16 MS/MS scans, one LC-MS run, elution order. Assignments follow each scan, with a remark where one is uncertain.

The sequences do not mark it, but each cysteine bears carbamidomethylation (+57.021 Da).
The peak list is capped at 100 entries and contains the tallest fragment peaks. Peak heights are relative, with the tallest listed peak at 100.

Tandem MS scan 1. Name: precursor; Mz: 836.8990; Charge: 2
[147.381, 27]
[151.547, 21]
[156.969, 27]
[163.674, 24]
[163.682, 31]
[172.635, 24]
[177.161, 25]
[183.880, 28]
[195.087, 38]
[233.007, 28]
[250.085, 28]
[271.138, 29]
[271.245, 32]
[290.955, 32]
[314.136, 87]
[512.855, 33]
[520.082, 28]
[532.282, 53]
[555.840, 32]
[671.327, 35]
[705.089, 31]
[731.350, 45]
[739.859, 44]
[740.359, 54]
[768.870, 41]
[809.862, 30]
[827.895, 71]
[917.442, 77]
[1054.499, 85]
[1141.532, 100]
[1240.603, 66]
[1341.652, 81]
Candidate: HGHTVSHGVNDAQGTR (probable)
Mods: none; Formula: C67H105N27O24; Precursor mass error: +0.5 ppm; Cleavages seen: 6 of 15; Protein: Cytochrome-c peroxidase (Fjoh_5007, A5F9V9); Location: 89-104; Taxon: Flavobacterium johnsoniae
Peak annotations: 195.087 is b2+, 271.138 is internal-GVN, 314.136 is b3-H2O+, 532.282 is y5+, 671.327 is y13++, 731.350 is y14-NH3++, 739.859 is y14++, 740.359 is y14++ M+1, 827.895 is parent-H2O++, 917.442 is y9+, 1054.499 is y10+, 1240.603 is y12+, 1341.652 is y13+

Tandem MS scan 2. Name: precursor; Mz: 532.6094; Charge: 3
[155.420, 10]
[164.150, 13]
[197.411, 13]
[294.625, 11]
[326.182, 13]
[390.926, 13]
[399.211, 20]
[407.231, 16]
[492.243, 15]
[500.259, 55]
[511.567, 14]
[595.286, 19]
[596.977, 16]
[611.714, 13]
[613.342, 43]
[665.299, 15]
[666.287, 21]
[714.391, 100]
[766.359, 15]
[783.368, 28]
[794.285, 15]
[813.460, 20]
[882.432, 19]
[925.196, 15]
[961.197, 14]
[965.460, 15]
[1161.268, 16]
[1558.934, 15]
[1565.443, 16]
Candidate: (+26.02)-KGNPGDSTVTLTHSR (probable)
Mods: an acetaldehyde adduct on the N-terminus; Precursor mass error: +0.0 ppm; Cleavages seen: 7 of 14; Protein: Bifunctional protein FolD (folD, A5FNE3); Location: 180-194; Taxon: Flavobacterium johnsoniae
Peak annotations: 326.182 is b3+, 399.211 is y3+, 407.231 is y7++, 492.243 is b10++, 500.259 is y4+, 595.286 is b6+, 613.342 is y5+, 665.299 is b7-NH3+, 714.391 is y6+, 783.368 is b8+, 813.460 is y7+, 882.432 is b9+, 965.460 is b10-H2O+

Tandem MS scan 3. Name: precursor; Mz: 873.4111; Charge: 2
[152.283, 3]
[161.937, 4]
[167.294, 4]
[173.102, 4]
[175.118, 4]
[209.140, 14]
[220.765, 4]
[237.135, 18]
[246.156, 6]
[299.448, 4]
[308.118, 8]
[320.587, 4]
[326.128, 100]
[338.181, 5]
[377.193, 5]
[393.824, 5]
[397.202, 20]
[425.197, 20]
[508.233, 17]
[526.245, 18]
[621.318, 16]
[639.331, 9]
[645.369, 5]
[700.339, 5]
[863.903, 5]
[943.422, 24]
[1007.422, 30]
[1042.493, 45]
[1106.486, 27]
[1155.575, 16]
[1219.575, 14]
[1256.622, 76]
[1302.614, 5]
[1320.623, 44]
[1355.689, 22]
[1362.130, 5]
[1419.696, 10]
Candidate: MGHVTIVNENM(+15.99)QEAR via the M+1 peak (confident)
Mods: oxidation on M11; Formula: C70H117N23O25S2; Cleavages seen: 7 of 14; Protein: N5-carboxyaminoimidazole ribonucleotide synthase (purK, A5FMW2); Location: 355-369; Taxon: Flavobacterium johnsoniae
Peak annotations: 175.118 is y1+, 209.140 is internal-HV-CO, 237.135 is internal-HV, 246.156 is y2+, 308.118 is b3-H2O+, 326.128 is b3+, 338.181 is internal-HVT, 397.202 is a4+, 425.197 is b4+, 508.233 is b5-H2O+, 526.245 is b5+, 621.318 is b6-H2O+, 639.331 is b6+, 700.339 is y6-CH4SO+, 863.903 is parent-H2O++, 943.422 is y8-CH4SO+, 1007.422 is y8+, 1042.493 is y9-CH4SO+, 1106.486 is y9+, 1155.575 is y10-CH4SO+, 1219.575 is y10+, 1256.622 is y11-CH4SO+, 1302.614 is y11-H2O+, 1320.623 is y11+, 1355.689 is y12-CH4SO+, 1419.696 is y12+

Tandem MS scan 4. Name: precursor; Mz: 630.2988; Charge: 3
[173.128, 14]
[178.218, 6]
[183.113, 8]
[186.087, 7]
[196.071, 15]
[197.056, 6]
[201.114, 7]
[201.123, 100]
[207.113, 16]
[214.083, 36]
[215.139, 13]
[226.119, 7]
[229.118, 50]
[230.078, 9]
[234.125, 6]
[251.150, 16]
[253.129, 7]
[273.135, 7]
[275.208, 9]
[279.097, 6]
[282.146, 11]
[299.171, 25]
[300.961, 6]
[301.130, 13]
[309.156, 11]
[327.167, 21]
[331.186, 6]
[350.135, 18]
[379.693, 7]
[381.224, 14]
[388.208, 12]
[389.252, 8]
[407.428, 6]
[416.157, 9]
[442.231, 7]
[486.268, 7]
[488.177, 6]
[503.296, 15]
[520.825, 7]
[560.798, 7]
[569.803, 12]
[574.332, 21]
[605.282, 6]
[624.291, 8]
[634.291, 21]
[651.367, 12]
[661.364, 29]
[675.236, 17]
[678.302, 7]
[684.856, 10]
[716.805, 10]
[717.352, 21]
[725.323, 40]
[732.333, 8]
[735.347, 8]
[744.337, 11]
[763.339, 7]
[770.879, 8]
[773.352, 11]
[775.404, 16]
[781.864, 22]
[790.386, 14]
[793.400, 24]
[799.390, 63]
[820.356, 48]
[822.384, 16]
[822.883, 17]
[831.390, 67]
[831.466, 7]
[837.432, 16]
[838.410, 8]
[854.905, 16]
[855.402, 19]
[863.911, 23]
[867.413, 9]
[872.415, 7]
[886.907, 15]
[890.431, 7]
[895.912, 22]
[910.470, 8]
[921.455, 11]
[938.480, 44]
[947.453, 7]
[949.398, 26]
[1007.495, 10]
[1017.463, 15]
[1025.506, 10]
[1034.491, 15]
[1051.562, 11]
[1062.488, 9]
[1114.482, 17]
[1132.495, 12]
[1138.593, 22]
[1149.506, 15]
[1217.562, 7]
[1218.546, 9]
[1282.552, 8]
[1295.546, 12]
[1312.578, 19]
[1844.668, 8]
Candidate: (+42.01)-NGLIHYDSGDNSANNKK (probable)
Mods: acetylation on the N-terminus; Formula: C78H121N25O30; Precursor mass error: +1.8 ppm; Cleavages seen: 14 of 16; Protein: Uncharacterized protein (Fjoh_0601, A5FMD1); Location: 594-610; Taxon: Flavobacterium johnsoniae
Peak annotations: 186.087 is a2+, 196.071 is b2-H2O+, 197.056 is b2-NH3+, 214.083 is b2+, 275.208 is y2+, 299.171 is a3+, 309.156 is b3-H2O+, 327.167 is b3+, 331.186 is y6++, 379.693 is y7-NH3++, 388.208 is y7++, 389.252 is y3+, 416.157 is internal-HYD, 486.268 is y4-NH3+, 503.296 is y4+, 574.332 is y5+, 624.291 is parent-H2O+++, 661.364 is y6+, 716.805 is y13-NH3++, 725.323 is y13++, 773.352 is y14-NH3++, 775.404 is y7+, 781.864 is y14++, 838.410 is y15++, 855.402 is b7+, 872.415 is y8-H2O+, 890.431 is y8+, 947.453 is y9+, 1017.463 is y10-NH3+, 1034.491 is y10+, 1114.482 is b10+, 1132.495 is y11-NH3+, 1149.506 is y11+, 1295.546 is y12-NH3+, 1312.578 is y12+

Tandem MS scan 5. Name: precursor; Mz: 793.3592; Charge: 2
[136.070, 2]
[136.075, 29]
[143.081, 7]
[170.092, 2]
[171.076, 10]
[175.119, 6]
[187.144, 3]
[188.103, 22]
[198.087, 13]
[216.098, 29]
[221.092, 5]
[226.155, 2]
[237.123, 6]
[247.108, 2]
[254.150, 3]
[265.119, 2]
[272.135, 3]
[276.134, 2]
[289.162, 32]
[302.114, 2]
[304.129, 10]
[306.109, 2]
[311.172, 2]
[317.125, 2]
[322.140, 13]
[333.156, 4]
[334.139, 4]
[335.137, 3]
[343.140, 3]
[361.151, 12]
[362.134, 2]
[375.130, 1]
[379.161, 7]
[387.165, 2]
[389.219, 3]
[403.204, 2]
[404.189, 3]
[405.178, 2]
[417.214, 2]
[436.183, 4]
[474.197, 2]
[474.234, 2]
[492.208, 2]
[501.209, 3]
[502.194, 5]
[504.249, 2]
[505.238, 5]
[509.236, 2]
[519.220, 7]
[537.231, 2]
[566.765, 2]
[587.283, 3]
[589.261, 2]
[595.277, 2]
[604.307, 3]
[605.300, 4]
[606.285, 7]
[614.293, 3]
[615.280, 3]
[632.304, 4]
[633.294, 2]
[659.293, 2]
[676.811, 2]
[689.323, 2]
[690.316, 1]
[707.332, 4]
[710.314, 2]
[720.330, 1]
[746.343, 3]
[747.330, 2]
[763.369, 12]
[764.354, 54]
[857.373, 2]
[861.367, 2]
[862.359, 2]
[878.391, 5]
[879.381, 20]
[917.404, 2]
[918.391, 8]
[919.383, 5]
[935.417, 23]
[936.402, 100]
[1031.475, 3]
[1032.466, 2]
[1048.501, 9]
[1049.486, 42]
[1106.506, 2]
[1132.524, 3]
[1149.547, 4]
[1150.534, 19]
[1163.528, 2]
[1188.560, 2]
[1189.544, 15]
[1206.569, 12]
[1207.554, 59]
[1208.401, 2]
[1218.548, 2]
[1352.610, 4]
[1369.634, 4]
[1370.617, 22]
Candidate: NTYGTLGDGTTTN(+0.98)NR (confident)
Mods: deamidation on N13; Formula: C63H100N20O28; Precursor mass error: +1.4 ppm; Cleavages seen: 13 of 14; Protein: Regulator of chromosome condensation, RCC1 (Fjoh_1189, A5FKP6); Location: 197-211; Taxon: Flavobacterium johnsoniae
Peak annotations: 136.075 is immonium Y, 175.119 is y1+, 188.103 is a2+, 198.087 is b2-H2O+, 216.098 is b2+, 221.092 is internal-YG, 237.123 is internal-TY-CO, 247.108 is internal-TY-H2O, 265.119 is internal-TY, 272.135 is y2-NH3+, 289.162 is y2+, 304.129 is internal-TYG-H2O, 322.140 is internal-TYG, 361.151 is b3-H2O+, 362.134 is b3-NH3+, 379.161 is b3+, 387.165 is y3-NH3+, 404.189 is y3+, 436.183 is b4+, 505.238 is y4+, 509.236 is a5+, 519.220 is b5-H2O+, 537.231 is b5+, 566.765 is y11-H2O++, 589.261 is y5-NH3+, 595.277 is y12-H2O++, 606.285 is y5+, 632.304 is b6-H2O+, 633.294 is b6-NH3+, 676.811 is y13-H2O++, 689.323 is b7-H2O+, 690.316 is b7-NH3+, 707.332 is b7+, 746.343 is y7-H2O+, 747.330 is y7-NH3+, 764.354 is y7+, 861.367 is b9-H2O+, 862.359 is b9-NH3+, 879.381 is b9+, 918.391 is y9-H2O+, 919.383 is y9-NH3+, 936.402 is y9+, 1031.475 is y10-H2O+, 1032.466 is y10-NH3+, 1049.486 is y10+, 1132.524 is y11-H2O+, 1150.534 is y11+, 1189.544 is y12-H2O+, 1207.554 is y12+, 1352.610 is y13-H2O+, 1370.617 is y13+

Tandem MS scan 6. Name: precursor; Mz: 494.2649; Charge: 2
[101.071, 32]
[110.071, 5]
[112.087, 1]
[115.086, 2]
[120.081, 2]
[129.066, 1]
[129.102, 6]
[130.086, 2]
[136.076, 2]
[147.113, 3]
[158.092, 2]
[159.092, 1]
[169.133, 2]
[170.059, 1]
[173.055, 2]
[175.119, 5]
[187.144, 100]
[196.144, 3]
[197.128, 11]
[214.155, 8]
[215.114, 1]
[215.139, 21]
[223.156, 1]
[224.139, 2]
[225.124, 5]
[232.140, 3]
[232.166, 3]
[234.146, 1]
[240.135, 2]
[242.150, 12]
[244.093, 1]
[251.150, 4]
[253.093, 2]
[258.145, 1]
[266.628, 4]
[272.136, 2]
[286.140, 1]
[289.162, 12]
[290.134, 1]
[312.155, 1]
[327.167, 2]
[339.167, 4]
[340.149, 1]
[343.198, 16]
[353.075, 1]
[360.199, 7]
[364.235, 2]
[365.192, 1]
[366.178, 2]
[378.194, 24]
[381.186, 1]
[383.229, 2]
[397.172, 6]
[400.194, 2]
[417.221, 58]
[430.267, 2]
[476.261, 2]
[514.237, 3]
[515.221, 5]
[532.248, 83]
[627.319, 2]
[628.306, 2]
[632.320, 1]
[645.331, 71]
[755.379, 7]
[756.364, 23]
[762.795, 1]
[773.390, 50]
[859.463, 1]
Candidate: TLQLN(+0.98)GAGGR (confident)
Mods: deamidation on N5; Formula: C40H70N14O15; Precursor mass error: +0.7 ppm; Cleavages seen: 8 of 9; Protein: Chalcone isomerase domain-containing protein (Fjoh_0456, A5FMS3); Location: 42-51; Taxon: Flavobacterium johnsoniae
Peak annotations: 101.071 is immonium Q, 112.087 is immonium R-NH3, 129.066 is internal-GA, 158.092 is y1-NH3+, 173.055 is internal-N(+0.98)G, 175.119 is y1+, 187.144 is a2+, 197.128 is b2-H2O+, 214.155 is internal-LQ-CO, 215.114 is y2-NH3+, 215.139 is b2+, 232.140 is y2+, 242.150 is internal-LQ, 244.093 is internal-N(+0.98)GA, 266.628 is y6++, 272.136 is y3-NH3+, 286.140 is internal-LN(+0.98)G, 289.162 is y3+, 343.198 is b3+, 360.199 is y4+, 400.194 is y5-NH3+, 417.221 is y5+, 515.221 is y6-NH3+, 532.248 is y6+, 628.306 is y7-NH3+, 645.331 is y7+, 756.364 is y8-NH3+, 773.390 is y8+

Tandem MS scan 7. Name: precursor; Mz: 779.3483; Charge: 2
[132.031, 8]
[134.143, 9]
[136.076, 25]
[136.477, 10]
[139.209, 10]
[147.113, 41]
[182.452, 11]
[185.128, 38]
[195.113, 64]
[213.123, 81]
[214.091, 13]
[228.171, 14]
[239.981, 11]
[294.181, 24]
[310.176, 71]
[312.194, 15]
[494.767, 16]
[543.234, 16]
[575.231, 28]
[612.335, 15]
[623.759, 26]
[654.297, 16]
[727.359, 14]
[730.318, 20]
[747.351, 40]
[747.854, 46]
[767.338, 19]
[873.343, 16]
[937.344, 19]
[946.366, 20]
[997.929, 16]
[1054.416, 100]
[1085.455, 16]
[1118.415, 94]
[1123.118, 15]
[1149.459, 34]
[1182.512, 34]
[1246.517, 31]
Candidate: (+26.02)-VSVKGDDM(+15.99)CDVYK (probable)
Mods: an acetaldehyde adduct on the N-terminus and oxidation on M8; Precursor mass error: -1.9 ppm; Cleavages seen: 8 of 12; Protein: Glutathione peroxidase (Fjoh_2944, A5FFP8); Location: 132-144; Taxon: Flavobacterium johnsoniae
Peak annotations: 136.076 is immonium Y, 147.113 is y1+, 185.128 is a2+, 195.113 is b2-H2O+, 213.123 is b2+, 228.171 is internal-VK, 294.181 is b3-H2O+, 310.176 is y2+, 312.194 is b3+, 575.231 is b10++, 612.335 is b6+, 623.759 is y10++, 727.359 is b7+, 747.351 is parent-CH4SO++, 747.854 is parent-CH4SO++ M+1, 767.338 is y6-CH4SO+, 946.366 is y7+, 1054.416 is y9-CH4SO+, 1085.455 is b10-CH4SO+, 1118.415 is y9+, 1149.459 is b10+, 1182.512 is y10-CH4SO+, 1246.517 is y10+

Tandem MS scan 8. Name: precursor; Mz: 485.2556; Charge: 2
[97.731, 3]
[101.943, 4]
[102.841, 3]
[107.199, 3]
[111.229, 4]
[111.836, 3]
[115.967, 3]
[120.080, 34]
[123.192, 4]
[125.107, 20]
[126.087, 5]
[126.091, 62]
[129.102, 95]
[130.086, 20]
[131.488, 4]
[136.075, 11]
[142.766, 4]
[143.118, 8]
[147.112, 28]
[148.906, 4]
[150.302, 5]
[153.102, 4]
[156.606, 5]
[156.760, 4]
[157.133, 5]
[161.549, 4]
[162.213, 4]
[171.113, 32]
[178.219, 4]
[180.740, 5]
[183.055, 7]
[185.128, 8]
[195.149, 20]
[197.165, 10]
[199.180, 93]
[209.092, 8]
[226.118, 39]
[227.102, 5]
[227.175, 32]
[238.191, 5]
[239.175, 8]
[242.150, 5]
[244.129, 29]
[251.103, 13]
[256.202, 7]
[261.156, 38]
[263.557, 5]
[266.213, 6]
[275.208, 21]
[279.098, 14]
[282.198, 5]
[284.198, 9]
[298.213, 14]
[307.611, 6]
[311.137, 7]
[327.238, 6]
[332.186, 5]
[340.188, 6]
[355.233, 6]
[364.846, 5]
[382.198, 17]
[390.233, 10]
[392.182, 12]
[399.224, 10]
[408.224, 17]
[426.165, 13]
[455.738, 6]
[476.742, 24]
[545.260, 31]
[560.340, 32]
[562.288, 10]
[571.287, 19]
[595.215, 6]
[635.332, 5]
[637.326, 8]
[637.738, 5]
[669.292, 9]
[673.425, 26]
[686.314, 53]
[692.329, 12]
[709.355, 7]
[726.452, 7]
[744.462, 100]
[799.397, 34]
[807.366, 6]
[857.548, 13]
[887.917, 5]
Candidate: (+42.01)-KIDYFNK (probable)
Mods: acetylation on the N-terminus; Formula: C46H68N10O13; Precursor mass error: -0.1 ppm; Cleavages seen: 6 of 6; Protein: YD repeat protein (Fjoh_2667, A5FDH9); Location: 760-766; Taxon: Flavobacterium johnsoniae
Peak annotations: 120.080 is immonium F, 129.102 is y1-H2O+, 130.086 is y1-NH3+, 136.075 is immonium Y, 143.118 is a1+, 147.112 is y1+, 171.113 is b1+, 244.129 is y2-NH3+, 256.202 is a2+, 261.156 is y2+, 284.198 is b2+, 382.198 is b3-NH3+, 392.182 is internal-IDY, 399.224 is b3+, 408.224 is y3+, 426.165 is internal-DYF, 476.742 is parent-NH3++, 545.260 is b4-NH3+, 562.288 is b4+, 571.287 is y4+, 669.292 is y5-NH3+, 686.314 is y5+, 692.329 is b5-NH3+, 709.355 is b5+, 799.397 is y6+

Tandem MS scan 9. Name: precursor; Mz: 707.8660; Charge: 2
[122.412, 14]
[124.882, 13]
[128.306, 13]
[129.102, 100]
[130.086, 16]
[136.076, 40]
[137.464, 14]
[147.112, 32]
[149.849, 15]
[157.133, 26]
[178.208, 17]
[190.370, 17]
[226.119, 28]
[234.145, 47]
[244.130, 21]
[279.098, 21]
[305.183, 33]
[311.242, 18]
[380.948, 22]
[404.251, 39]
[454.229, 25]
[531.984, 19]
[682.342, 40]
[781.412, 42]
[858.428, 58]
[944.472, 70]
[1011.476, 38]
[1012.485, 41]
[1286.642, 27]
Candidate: KN(+0.98)NLYVYDVASK (probable); alternatively KNN(+0.98)LYVYDVASK (unlikely)
Mods: deamidation on N2; Formula: C64H99N15O21; Precursor mass error: +2.4 ppm; Cleavages seen: 9 of 11; Protein: Peptidase family S9B, dipeptidylpeptidase IV domain protein (Fjoh_1419, A5FK22); Location: 156-167; Taxon: Flavobacterium johnsoniae
Peak annotations for the first candidate: 129.102 is y1-H2O+, 130.086 is y1-NH3+, 136.076 is immonium Y, 147.112 is y1+, 226.119 is b2-H2O+, 234.145 is y2+, 244.130 is b2+, 279.098 is internal-YD, 305.183 is y3+, 404.251 is y4+, 454.229 is b4-NH3+, 682.342 is y6+, 781.412 is y7+, 944.472 is y8+, 1011.476 is b8+, 1012.485 is b8+ M+1, 1286.642 is y11+

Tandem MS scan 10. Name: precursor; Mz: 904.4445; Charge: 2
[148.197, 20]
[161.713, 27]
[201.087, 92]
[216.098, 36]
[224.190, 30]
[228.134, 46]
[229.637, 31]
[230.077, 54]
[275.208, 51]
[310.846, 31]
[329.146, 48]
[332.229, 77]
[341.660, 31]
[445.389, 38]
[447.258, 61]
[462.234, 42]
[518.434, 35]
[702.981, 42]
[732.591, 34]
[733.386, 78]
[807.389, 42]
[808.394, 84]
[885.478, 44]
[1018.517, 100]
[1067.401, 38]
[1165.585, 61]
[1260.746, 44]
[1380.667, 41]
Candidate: EAINTNFDGIAQSN(+0.98)GKK (confident)
Mods: deamidation on N14; Formula: C76H122N22O29; Precursor mass error: -0.2 ppm; Cleavages seen: 8 of 16; Protein: YD repeat protein (Fjoh_0606, A5FMC0); Location: 1147-1163; Taxon: Flavobacterium johnsoniae
Peak annotations: 201.087 is b2+, 216.098 is internal-NT, 228.134 is internal-IN, 275.208 is y2+, 332.229 is y3+, 447.258 is y4+, 733.386 is y7+, 885.478 is y9-H2O+, 1018.517 is y10+, 1165.585 is y11+, 1380.667 is y13+

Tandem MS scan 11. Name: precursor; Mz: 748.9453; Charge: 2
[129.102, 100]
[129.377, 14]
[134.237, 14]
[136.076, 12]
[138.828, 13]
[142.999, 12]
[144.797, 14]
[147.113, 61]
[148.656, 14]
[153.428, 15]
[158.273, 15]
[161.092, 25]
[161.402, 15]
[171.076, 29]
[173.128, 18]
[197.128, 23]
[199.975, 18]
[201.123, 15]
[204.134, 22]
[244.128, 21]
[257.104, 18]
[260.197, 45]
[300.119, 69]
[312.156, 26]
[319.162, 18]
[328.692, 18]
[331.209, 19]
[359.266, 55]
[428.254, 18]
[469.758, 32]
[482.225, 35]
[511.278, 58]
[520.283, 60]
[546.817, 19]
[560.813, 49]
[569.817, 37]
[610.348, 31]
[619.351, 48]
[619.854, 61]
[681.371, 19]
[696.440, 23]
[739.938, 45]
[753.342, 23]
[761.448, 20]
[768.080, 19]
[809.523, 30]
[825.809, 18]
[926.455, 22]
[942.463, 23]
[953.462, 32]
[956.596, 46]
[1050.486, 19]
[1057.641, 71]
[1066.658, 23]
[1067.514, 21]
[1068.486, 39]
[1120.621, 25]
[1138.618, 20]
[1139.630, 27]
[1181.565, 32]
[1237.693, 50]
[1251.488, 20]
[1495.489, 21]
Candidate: (+26.02)-IGDKTFIHTVVLK (likely)
Peak annotations: 129.102 is y1-H2O+, 147.113 is y1+, 173.128 is internal-TV-CO, 197.128 is b2+, 201.123 is internal-TV, 244.128 is internal-DK, 260.197 is y2+, 312.156 is b3+, 359.266 is y3+, 469.758 is b8++, 511.278 is b9-H2O++, 520.283 is b9++, 560.813 is b10-H2O++, 569.817 is b10++, 610.348 is b11-H2O++, 619.351 is b11++, 619.854 is b11++ M+1, 696.440 is y6+, 739.938 is parent-H2O++, 809.523 is y7+, 956.596 is y8+, 1057.641 is y9+, 1120.621 is b10-H2O+, 1138.618 is b10+, 1139.630 is b10+ M+1, 1237.693 is b11+

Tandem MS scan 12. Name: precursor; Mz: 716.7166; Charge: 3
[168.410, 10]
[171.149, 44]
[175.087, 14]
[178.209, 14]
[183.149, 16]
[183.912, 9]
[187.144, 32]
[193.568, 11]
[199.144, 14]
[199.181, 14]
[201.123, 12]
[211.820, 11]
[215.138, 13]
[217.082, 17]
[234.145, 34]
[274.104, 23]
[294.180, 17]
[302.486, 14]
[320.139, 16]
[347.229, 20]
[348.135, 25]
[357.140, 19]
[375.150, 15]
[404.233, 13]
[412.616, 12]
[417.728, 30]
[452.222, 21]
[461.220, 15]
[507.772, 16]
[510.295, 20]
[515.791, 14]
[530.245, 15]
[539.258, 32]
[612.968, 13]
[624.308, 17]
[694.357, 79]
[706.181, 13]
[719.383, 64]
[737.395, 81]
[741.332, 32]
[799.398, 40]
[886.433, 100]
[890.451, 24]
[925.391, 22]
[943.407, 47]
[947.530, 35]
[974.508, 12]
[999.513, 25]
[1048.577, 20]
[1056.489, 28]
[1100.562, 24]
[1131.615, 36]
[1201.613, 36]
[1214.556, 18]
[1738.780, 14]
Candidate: VVGSGHSIPITTISSW(+15.99)YLSK (likely)
Peak annotations: 171.149 is a2+, 187.144 is internal-IT-CO, 199.144 is b2+, 201.123 is internal-SI, 215.138 is internal-IT, 234.145 is y2+, 347.229 is y3+, 417.728 is b9++, 510.295 is y4+, 515.791 is b11-H2O++, 624.308 is b7+, 694.357 is y5-H2O+, 719.383 is b8-H2O+, 737.395 is b8+, 799.398 is y6+, 886.433 is y7+, 947.530 is b10+, 999.513 is y8+, 1048.577 is b11+, 1100.562 is y9+, 1131.615 is b12-H2O+, 1201.613 is y10+

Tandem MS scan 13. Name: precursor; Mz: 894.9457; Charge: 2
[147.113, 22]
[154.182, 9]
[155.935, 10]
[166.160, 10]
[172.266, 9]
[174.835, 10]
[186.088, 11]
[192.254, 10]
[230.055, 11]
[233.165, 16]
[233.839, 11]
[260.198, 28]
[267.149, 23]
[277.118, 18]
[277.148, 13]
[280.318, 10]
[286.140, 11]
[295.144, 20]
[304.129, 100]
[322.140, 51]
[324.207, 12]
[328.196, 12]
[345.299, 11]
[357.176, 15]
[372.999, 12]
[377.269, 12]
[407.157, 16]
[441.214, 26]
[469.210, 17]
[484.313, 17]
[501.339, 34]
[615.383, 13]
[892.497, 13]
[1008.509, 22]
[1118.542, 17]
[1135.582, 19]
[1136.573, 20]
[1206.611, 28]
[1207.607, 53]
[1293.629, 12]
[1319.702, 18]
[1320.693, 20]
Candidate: SSFFIAQDN(+0.98)YNQLLK (unlikely); alternatively SSFFIAQ(+0.98)DNYNQLLK (unlikely); alternatively SSFFIAQDNYNQLLK via the M+1 peak (unlikely)
Peak annotations for the first candidate: 147.113 is y1+, 260.198 is y2+, 267.149 is internal-FF-CO, 295.144 is internal-FF, 304.129 is b3-H2O+, 322.140 is b3+, 441.214 is a4+, 469.210 is b4+, 484.313 is y4-NH3+, 501.339 is y4+, 615.383 is y5+, 1008.509 is y8+, 1118.542 is y9-H2O+, 1136.573 is y9+, 1207.607 is y10+, 1320.693 is y11+

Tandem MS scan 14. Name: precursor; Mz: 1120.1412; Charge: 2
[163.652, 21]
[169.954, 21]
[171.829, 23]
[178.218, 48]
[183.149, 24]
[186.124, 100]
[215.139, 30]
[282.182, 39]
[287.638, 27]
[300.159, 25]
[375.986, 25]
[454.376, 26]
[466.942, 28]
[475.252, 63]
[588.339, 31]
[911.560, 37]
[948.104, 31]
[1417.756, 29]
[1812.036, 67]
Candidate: IEGKPLALGNFSTPIILN(+0.98)NVK (possible); alternatively IEGKPLALGNFSTPIILNN(+0.98)VK (possible)
Protein: VWFA domain-containing protein (Fjoh_2058, A5FI82); Location: 293-313; Taxon: Flavobacterium johnsoniae
Peak annotations for the first candidate: 186.124 is internal-GK, 215.139 is a2+, 282.182 is internal-PLA, 300.159 is b3+, 475.252 is y4+, 588.339 is y5+, 911.560 is y8+, 1417.756 is y13+, 1812.036 is y17+

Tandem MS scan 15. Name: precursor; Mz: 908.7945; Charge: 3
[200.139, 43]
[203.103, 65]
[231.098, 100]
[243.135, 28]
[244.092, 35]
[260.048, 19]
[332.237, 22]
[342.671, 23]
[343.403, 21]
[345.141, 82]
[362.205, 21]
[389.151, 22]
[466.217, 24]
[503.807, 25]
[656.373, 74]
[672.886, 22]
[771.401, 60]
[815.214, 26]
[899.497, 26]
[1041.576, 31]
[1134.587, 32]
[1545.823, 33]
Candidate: TENIYNTTLEIIDYAAKN(+0.98)GITTHK (probable)
Mods: deamidation on N18; Formula: C120H190N30O42; Precursor mass error: -1.4 ppm; Cleavages seen: 7 of 23; Protein: Leucine dehydrogenase (Fjoh_2201, A5FHT8); Location: 350-373; Taxon: Flavobacterium johnsoniae
Peak annotations: 200.139 is internal-AK, 203.103 is a2+, 231.098 is b2+, 243.135 is internal-LE, 244.092 is internal-EN, 345.141 is b3+, 656.373 is y6+, 771.401 is y7+, 899.497 is y8+, 1041.576 is y10+, 1545.823 is y14+

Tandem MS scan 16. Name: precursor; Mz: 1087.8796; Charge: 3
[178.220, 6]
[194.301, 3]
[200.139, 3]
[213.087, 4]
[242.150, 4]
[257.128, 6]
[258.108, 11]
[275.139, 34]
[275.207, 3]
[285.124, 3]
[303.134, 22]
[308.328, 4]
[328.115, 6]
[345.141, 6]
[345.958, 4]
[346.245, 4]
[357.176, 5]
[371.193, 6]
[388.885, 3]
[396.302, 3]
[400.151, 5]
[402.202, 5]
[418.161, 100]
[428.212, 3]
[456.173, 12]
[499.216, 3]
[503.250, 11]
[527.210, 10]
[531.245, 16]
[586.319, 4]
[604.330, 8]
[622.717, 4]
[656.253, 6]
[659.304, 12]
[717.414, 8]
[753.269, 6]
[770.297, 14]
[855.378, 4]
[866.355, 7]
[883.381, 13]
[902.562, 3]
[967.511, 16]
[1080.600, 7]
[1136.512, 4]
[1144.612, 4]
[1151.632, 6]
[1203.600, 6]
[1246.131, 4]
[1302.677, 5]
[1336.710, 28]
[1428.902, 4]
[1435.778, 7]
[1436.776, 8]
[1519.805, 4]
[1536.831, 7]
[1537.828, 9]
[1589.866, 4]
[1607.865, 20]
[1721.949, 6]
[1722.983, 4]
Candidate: (+26.02)-EFDIQIPDDQAENIATVGQAISYIEEAKK (probable)
Mods: an acetaldehyde adduct on the N-terminus; Precursor mass error: +2.5 ppm; Cleavages seen: 15 of 28; Protein: Acyl carrier protein (acpP, A5FKU7); Location: 50-78; Taxon: Flavobacterium johnsoniae
Peak annotations: 200.139 is internal-AK, 213.087 is internal-PD, 242.150 is internal-IQ, 275.139 is a2+, 275.207 is y2+, 285.124 is b2-H2O+, 303.134 is b2+, 328.115 is internal-PDD, 346.245 is y3+, 357.176 is internal-DIQ, 400.151 is b3-H2O+, 418.161 is b3+, 428.212 is internal-AENI, 456.173 is internal-PDDQ, 503.250 is a4+, 527.210 is internal-PDDQA, 531.245 is b4+, 586.319 is y5-H2O+, 604.330 is y5+, 656.253 is internal-PDDQAE, 659.304 is b5+, 717.414 is y6+, 967.511 is y8+, 1080.600 is y9+, 1151.632 is y10+, 1336.710 is y12+, 1435.778 is y13+, 1436.776 is y13+ M+1, 1519.805 is y14-NH3+, 1536.831 is y14+, 1537.828 is y14+ M+1, 1589.866 is y15-H2O+, 1607.865 is y15+

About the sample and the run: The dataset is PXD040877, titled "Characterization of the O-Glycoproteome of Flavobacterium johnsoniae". Organism(s): Flavobacterium johnsoniae UW101. Sample conditions: strain: UW101; extract: SDS-PAGE gel bands, trypsin digest. Digestion protease: trypsin. Instrument = Orbitrap Fusion Lumos.